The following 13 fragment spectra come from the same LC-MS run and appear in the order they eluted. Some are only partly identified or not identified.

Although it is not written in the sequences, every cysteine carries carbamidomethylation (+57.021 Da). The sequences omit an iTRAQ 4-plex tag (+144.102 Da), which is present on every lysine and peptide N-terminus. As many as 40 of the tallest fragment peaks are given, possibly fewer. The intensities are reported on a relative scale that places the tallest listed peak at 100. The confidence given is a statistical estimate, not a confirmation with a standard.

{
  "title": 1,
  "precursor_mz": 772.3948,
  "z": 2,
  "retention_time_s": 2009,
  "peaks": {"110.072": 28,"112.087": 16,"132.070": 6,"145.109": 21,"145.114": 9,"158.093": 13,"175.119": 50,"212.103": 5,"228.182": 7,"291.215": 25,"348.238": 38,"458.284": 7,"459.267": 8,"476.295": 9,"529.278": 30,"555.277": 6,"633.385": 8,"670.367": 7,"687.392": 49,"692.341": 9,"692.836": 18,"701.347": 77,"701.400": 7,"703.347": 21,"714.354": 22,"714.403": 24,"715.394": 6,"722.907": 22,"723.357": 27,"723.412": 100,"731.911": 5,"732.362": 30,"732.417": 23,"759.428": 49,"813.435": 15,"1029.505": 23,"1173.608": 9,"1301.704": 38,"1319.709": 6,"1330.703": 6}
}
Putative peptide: KSEGS[+79.9663]PNQGK (secure, 99%)
Peaks accounted for:
723.412: precursor-H3PO4²⁺
759.428: b5-H3PO4
687.392: y5
348.238: y2
291.215: y1
1029.505: y9-H3PO4
145.109: whole tag
813.435: y7-H3PO4
476.295: y3
633.385: b3
459.267: y3-NH3
458.284: y3-H2O
670.367: y5-NH3

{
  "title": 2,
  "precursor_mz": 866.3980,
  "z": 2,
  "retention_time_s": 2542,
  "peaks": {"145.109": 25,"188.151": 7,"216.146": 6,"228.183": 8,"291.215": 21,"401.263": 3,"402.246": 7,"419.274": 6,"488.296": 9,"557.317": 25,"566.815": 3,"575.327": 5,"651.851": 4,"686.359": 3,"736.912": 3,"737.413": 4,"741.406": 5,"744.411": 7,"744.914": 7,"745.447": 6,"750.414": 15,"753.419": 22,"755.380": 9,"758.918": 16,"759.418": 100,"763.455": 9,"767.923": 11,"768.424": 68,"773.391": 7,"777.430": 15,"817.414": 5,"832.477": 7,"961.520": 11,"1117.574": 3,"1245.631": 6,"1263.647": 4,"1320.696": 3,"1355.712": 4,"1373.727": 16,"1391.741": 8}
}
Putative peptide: ASTSKS[+79.9663]ESS[+79.9663]QK (favoured, 75%); ASTSKS[+79.9663]ES[+79.9663]SQK (outside chance, 5%); AS[+79.9663]TSKSESS[+79.9663]QK (outside chance, 5%)
Peaks accounted for (top candidate):
145.109: whole tag
291.215: y1
961.520: b7-H3PO4
488.296: y3-H3PO4
763.455: b5
402.246: y2-NH3
832.477: b6-H3PO4
188.151: a1
419.274: y2
745.447: b5-H2O
216.146: b1
575.327: y4-H3PO4
817.414: precursor-H3PO4²⁺
401.263: y2-H2O

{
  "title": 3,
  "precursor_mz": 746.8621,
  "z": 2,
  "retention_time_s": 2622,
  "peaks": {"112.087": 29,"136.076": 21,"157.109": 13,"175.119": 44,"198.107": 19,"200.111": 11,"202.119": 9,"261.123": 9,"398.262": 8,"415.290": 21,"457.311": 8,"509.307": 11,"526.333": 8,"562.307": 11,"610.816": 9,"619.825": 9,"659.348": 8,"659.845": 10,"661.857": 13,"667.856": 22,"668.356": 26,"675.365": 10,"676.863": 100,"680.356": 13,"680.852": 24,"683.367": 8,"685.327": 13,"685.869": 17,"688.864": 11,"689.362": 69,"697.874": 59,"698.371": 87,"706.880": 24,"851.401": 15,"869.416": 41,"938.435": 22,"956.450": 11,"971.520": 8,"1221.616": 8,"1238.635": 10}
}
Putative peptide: RRS[+79.9663]PSPYYSR (probable, 85%); something else (outside chance, 15%)
Peaks accounted for:
698.371: precursor-H3PO4²⁺ 13C
697.874: precursor-H3PO4²⁺
175.119: y1
869.416: y7
112.087: immonium R-NH3
938.435: y8-H3PO4
136.076: immonium Y
851.401: y7-H2O
685.327: y5
157.109: y1-H2O
610.816: b9-H3PO4²⁺
526.333: b3-H3PO4
457.311: b2

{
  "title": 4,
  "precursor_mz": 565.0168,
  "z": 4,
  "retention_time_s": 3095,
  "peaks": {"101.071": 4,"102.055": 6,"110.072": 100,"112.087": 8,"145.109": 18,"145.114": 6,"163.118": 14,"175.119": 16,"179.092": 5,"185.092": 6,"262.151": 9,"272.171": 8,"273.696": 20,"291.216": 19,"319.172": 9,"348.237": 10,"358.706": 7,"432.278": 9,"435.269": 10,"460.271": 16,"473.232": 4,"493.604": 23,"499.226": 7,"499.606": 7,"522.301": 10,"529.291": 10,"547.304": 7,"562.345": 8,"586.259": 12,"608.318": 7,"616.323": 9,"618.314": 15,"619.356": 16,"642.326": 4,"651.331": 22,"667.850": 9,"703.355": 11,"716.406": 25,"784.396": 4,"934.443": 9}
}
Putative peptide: MALSSSHSSEGRS[+79.9663]PPSSGK (probable, 85%); MALSSSHSS[+79.9663]EGRSPPSSGK (outside chance, 10%)
Peaks accounted for (top candidate):
110.072: immonium H
716.406: y6
651.331: y12-H3PO4²⁺
291.216: y1
145.109: whole tag
619.356: y5
460.271: b3
703.355: b6-H2O
529.291: b4-H2O
435.269: y3
522.301: y4
348.237: y2
432.278: a3
616.323: b5-H2O
112.087: immonium R-NH3
358.706: y6²⁺
547.304: b4
185.092: int PS
102.055: immonium E
473.232: b8²⁺

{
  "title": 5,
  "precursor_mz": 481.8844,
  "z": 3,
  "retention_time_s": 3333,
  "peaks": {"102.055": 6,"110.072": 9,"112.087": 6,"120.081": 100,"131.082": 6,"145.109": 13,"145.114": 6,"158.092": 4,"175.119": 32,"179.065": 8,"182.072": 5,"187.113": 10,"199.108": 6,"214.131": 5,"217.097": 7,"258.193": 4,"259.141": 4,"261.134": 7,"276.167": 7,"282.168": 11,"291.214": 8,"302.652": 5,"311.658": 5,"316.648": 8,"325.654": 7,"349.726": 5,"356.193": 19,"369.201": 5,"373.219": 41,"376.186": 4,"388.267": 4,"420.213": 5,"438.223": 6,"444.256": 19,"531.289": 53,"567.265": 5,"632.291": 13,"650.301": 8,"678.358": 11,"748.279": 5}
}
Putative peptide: HSS[+79.9663]ETFSAPTR (favoured, 80%); HSSET[+79.9663]FSAPTR (outside chance, 10%); HS[+79.9663]SETFSAPTR (outside chance, 5%)
Peaks accounted for (top candidate):
120.081: immonium F
531.289: y5
373.219: y3
175.119: y1
356.193: y3-NH3
444.256: y4
145.109: whole tag
282.168: b1
678.358: y6
187.113: y3²⁺
110.072: immonium H
276.167: y2
112.087: immonium R-NH3
199.108: int PT
102.055: immonium E
438.223: b3-H3PO4
567.265: b4-H3PO4
369.201: b2
748.279: b5-H2O
259.141: y2-NH3
158.092: y1-NH3

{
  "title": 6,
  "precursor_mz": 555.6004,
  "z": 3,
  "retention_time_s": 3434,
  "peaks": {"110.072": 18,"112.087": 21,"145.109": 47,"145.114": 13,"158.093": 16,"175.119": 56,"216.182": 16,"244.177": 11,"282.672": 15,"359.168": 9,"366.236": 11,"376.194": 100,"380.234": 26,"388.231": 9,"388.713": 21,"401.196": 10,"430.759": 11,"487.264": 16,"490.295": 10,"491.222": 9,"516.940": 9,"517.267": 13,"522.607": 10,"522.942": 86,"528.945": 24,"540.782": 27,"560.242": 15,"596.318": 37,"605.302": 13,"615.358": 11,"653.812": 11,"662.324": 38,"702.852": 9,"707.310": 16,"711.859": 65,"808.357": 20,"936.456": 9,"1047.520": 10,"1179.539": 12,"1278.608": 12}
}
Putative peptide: VNEKTFS[+79.9663]DSNR (secure, 99%)
Peaks accounted for:
376.194: y3
522.942: precursor-H3PO4³⁺
175.119: y1
145.109: whole tag
662.324: y10-H3PO4²⁺
596.318: b8-H3PO4²⁺
540.782: y8-H3PO4²⁺
380.234: b4²⁺
112.087: immonium R-NH3
808.357: y7-H3PO4
707.310: y6-H3PO4
158.093: y1-NH3
487.264: b3
216.182: a1
560.242: y5-H3PO4
605.302: y9-H3PO4²⁺
244.177: b1
430.759: b5²⁺
491.222: y4
359.168: y3-NH3

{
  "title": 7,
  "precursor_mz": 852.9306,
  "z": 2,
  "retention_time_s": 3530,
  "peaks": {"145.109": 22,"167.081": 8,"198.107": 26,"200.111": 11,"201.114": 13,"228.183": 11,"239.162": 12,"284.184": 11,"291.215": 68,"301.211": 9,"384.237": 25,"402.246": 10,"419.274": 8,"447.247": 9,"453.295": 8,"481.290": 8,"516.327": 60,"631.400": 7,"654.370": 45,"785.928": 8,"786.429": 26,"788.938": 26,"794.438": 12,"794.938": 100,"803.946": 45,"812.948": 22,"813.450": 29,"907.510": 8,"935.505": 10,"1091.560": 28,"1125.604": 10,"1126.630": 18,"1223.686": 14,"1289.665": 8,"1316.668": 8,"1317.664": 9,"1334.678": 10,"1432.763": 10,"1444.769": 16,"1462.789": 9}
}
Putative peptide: RYPSSISSS[+79.9663]PQK (favoured, 70%); RYPSSISS[+79.9663]SPQK (outside chance, 15%); something else (outside chance, 15%)
Peaks accounted for (top candidate):
291.215: y1
516.327: y3
803.946: precursor-H3PO4²⁺
1091.560: b9-H3PO4
145.109: whole tag
402.246: y2-NH3
935.505: b7
1317.664: b11-H3PO4 13C
301.211: b1
447.247: b2-NH3
907.510: a7
419.274: y2
1316.668: b11-H3PO4

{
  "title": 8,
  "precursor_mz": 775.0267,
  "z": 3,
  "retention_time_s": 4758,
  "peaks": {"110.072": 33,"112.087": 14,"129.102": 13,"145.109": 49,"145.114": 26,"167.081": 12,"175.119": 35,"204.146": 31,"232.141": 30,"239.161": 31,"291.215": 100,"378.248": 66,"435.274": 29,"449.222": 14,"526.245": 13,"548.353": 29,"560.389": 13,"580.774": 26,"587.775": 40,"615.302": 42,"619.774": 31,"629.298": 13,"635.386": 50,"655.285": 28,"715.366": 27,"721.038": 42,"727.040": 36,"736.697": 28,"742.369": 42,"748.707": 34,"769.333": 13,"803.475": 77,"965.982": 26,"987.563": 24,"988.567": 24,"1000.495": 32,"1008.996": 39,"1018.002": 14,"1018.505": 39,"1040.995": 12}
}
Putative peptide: SMYENRPM[+15.9949]S[+79.9663]PSPASGLSK (secure, 98%)
Peaks accounted for:
291.215: y1
803.475: y7
378.248: y2
635.386: y5
145.109: whole tag
742.369: precursor-H3PO4³⁺
619.774: b9-H3PO4²⁺
204.146: a1
232.141: b1
548.353: y4
655.285: b4
988.567: y9 13C
987.563: y9
112.087: immonium R-NH3
526.245: b3
769.333: b5

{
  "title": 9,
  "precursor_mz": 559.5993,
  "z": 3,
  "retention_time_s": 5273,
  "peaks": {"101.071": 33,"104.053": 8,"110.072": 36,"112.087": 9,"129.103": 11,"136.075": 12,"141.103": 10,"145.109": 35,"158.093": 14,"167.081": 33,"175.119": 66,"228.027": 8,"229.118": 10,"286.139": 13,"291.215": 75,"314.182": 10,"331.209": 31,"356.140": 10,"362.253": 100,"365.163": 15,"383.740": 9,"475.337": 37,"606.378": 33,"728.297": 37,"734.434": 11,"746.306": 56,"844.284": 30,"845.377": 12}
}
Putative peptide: SSS[+79.9663]ENDVQMLAK (uncertain, 40%); SS[+79.9663]SENDVQMLAK (outside chance, 35%); S[+79.9663]SSENDVQMLAK (outside chance, 20%)
Peaks accounted for (top candidate):
362.253: y2
291.215: y1
746.306: b6-H3PO4
475.337: y3
145.109: whole tag
101.071: immonium Q
606.378: y4
844.284: b6
845.377: b7-H3PO4
734.434: y5
104.053: immonium M

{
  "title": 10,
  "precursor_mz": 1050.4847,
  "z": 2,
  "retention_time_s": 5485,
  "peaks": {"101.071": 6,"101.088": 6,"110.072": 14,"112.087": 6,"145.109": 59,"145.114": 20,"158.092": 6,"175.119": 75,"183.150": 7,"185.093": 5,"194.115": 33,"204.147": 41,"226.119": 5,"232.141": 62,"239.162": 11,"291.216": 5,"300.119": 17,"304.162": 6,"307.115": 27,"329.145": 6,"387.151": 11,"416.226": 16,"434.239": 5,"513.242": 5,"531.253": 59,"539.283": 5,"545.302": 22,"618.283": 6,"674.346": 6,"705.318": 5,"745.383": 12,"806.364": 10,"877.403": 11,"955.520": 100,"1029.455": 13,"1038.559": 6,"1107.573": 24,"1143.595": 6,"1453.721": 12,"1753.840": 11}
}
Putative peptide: SPSDSSTAST[+79.9663]PIAEQIER (probable, 90%); SPSDSSTAS[+79.9663]TPIAEQIER (outside chance, 5%)
Peaks accounted for (top candidate):
955.520: y8
175.119: y1
232.141: b1
145.109: whole tag
531.253: b4
204.147: a1
545.302: y4
300.119: int PSD
416.226: b3
745.383: y6
387.151: int PSDS
877.403: b8
806.364: b7
112.087: immonium R-NH3
618.283: b5
304.162: y2
101.071: immonium Q
158.092: y1-NH3
674.346: y5
329.145: int AEQ
1038.559: y9-H3PO4
513.242: b4-H2O
705.318: b6
185.093: int PS
539.283: int PIAEQ

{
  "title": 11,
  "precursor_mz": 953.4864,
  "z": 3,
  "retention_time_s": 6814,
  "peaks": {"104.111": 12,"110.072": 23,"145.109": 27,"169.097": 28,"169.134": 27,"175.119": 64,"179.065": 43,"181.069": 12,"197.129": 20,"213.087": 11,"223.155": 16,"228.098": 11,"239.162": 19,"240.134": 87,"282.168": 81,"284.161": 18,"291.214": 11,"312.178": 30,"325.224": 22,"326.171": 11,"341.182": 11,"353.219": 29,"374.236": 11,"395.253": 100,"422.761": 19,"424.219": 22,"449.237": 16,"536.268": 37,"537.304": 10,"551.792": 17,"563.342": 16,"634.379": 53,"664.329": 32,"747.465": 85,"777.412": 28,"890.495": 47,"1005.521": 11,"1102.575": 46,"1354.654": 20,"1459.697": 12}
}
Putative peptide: HIPAALPVSGTLSSS[+79.9663]NPDLLQSHHR (outside chance, 30%); HIPAALPVSGTLSS[+79.9663]SNPDLLQSHHR (outside chance, 30%); HIPAALPVSGTLS[+79.9663]SSNPDLLQSHHR (outside chance, 20%); HIPAALPVS[+79.9663]GTLSSSNPDLLQSHHR (outside chance, 10%)
Peaks accounted for (top candidate):
395.253: b2
240.134: int PAA
747.465: b6
282.168: b1
175.119: y1
634.379: b5
890.495: y7
1102.575: y9
536.268: y4
664.329: y5
312.178: y2
353.219: int IPAA
777.412: y6
169.097: int PA
145.109: whole tag
169.134: int PV-CO
110.072: immonium H
197.129: int PV
422.761: b7²⁺
284.161: int PVS
551.792: y9²⁺
449.237: y3
563.342: b4
1459.697: y13-H3PO4
326.171: int PDL
341.182: int PVSG
213.087: int PD
1005.521: y8
374.236: b6²⁺

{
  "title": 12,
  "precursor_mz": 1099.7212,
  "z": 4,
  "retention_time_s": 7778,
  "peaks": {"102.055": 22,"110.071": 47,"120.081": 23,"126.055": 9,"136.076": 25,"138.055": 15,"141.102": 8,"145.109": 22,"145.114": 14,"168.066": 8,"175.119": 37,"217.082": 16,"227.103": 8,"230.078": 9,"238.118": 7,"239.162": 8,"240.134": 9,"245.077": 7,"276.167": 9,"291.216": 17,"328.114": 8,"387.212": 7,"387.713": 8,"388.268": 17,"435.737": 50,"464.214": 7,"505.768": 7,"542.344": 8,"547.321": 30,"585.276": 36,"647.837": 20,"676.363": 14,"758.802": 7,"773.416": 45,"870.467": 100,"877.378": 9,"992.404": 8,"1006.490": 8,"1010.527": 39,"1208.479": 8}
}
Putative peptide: HTSDYEDTDTEGGAYTDQELDETLNDEVGT[+79.9663]PPESAITR (probable, 85%); something else (outside chance, 15%)
Peaks accounted for:
870.467: y8
435.737: y8²⁺
110.071: immonium H
773.416: y7
1010.527: y10-H3PO4
175.119: y1
585.276: b4
547.321: y5
136.076: immonium Y
102.055: immonium E
145.109: whole tag
217.082: int DT
676.363: y6
877.378: b6
276.167: y2
230.078: int ND
992.404: b7
1208.479: b9
227.103: int PE
387.212: y7²⁺
505.768: y10-H3PO4²⁺
245.077: int ED

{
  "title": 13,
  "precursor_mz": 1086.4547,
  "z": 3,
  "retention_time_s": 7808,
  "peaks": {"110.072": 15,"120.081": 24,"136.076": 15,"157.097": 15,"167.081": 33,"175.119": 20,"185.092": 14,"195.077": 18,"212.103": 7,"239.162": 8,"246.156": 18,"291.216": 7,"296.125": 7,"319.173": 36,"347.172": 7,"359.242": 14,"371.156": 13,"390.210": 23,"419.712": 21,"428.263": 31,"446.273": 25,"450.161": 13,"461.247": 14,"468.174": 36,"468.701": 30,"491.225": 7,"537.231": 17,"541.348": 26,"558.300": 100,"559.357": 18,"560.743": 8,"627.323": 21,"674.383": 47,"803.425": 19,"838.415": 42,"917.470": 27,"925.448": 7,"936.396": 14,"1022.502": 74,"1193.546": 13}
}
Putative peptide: TISIDENM[+15.9949]EPS[+79.9663]PTGDFYPSPNS[+79.9663]PAAGSR (probable, 85%); TISIDENM[+15.9949]EPSPT[+79.9663]GDFYPSPNS[+79.9663]PAAGSR (outside chance, 10%)
Peaks accounted for (top candidate):
558.300: y6
1022.502: y11-H3PO4
674.383: b5
838.415: y9-H3PO4
319.173: y3
167.081: int PS-H2O
428.263: b3-H2O
468.701: y9²⁺
917.470: b7
541.348: b4-H2O
446.273: b3
120.081: immonium F
390.210: y4
627.323: y7-H3PO4
419.712: y9-H3PO4²⁺
175.119: y1
803.425: b6
246.156: b1
559.357: b4
157.097: int PS-CO
136.076: immonium Y
359.242: b2
185.092: int PS
936.396: y9
461.247: y5
371.156: int PTGD
1193.546: b9
560.743: y11²⁺
925.448: y10-H3PO4
212.103: int PN

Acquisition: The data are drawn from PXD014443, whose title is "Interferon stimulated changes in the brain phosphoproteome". Sample species: Mus musculus. The study asks how type I interferon (IFN-α) changes protein phosphorylation in the brain. Primary mouse microglia and astrocytes were treated with IFN-α for 0, 5, 15 and 30 min, and cerebella of transgenic GIFN39 mice with brain-targeted IFN-α production were compared with wild-type mice. Conditions were multiplexed with isobaric labels, and peptides were split into phospho-enriched and non-phosphorylated populations with HILIC fractionation. Experimental condition: material: primary astrocytes; extract: singly phosphorylated peptides; fraction: 2. Proteins were subjected to digestion with trypsin. The mass spectrometer used for acquisition was Q Exactive.